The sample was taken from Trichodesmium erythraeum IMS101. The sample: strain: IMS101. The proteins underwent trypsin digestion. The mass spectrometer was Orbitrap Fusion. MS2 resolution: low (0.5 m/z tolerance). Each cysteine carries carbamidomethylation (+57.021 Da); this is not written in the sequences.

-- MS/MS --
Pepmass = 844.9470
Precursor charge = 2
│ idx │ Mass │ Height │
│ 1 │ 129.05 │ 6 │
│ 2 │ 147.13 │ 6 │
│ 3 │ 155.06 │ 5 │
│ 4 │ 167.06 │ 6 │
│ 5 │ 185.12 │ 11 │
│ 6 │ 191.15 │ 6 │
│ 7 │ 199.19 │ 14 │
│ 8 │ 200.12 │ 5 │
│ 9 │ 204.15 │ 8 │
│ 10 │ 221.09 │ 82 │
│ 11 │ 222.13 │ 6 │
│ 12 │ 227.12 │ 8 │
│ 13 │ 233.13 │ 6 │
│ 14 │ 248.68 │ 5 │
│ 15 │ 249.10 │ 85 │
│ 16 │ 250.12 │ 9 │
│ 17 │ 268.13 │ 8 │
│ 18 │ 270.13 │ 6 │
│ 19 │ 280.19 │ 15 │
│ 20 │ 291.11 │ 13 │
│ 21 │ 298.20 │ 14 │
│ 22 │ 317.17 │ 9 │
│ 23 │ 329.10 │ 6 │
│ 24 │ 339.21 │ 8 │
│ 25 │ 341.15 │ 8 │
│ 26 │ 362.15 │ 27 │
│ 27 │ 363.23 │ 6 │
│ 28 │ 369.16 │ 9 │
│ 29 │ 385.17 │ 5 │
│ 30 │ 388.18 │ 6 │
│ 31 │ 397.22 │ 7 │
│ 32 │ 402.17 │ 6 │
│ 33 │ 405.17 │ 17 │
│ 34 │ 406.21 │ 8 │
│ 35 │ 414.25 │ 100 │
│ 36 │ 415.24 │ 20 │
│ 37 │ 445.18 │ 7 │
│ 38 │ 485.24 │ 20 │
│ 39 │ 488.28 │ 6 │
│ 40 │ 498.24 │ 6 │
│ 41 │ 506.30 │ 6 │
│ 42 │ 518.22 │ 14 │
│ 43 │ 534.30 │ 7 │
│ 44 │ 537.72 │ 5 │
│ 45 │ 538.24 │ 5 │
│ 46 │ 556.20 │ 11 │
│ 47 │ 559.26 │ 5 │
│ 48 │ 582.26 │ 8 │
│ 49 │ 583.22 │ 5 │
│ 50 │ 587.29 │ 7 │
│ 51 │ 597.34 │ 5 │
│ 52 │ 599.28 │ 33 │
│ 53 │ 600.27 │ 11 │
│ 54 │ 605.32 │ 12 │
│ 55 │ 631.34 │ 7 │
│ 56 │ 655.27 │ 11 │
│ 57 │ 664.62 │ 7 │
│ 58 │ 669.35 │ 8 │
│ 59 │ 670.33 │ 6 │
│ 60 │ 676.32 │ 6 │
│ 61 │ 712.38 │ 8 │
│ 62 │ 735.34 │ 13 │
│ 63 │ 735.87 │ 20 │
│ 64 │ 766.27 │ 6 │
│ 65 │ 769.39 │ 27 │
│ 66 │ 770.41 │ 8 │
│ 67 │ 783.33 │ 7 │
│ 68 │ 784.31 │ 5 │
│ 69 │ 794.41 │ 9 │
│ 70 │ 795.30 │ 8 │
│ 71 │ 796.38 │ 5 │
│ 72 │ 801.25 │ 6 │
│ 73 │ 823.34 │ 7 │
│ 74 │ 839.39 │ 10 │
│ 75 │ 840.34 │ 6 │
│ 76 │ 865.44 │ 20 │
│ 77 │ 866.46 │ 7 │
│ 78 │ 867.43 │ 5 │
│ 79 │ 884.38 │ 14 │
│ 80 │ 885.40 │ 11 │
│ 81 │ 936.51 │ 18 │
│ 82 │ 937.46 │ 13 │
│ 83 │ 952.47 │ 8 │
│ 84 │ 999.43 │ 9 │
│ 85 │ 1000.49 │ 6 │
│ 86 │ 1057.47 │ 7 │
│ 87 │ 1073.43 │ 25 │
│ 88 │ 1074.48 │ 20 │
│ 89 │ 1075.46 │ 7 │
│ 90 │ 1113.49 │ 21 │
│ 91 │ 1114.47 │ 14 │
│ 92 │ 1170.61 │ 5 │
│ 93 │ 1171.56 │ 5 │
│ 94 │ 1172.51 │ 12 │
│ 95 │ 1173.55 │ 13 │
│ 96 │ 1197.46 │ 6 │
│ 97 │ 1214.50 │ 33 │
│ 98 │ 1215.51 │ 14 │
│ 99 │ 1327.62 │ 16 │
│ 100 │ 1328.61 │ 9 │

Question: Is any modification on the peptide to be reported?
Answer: No, none.

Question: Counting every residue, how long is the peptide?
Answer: 16 residues in total.

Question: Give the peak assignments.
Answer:
- y1, 147.13
- y3, 317.17
- y4, 414.25
- y5, 485.24
- y6, 599.28
- y7, 712.38
- y8, 769.39
- y8²⁺, 385.17
- y9, 884.38
- y10, 999.43
- y11, 1113.49
- y12, 1214.50
- y13, 1327.62
- y15²⁺, 794.41
- b2, 249.10
- b3, 362.15
- y1-H2O, 129.05
- y4-NH3, 397.22
- y6-NH3, 582.26
- y12-NH3, 1197.46
- b5-NH3, 559.26
- b10-NH3, 1073.43
- a2, 221.09
- b3+i, 363.23
- y4+i, 415.24
- y6+i, 600.27
- y8+i, 770.41
- y10+i, 1000.49
- b10-NH3+i, 1074.48
- y11+i, 1114.47
- y12+i, 1215.51
- y13+i, 1328.61

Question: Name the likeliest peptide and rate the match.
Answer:
1. TFILTNDDGINAPGIK (99%)

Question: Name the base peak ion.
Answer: The ion observed at m/z 414.25 is y4. It represents the last 4 residues (PGIK), charge 1+.

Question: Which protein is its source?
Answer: 5'-nucleotidase (Tery_2384, Q112H0), residues 19 to 34.

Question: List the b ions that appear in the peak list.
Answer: b2 and b3.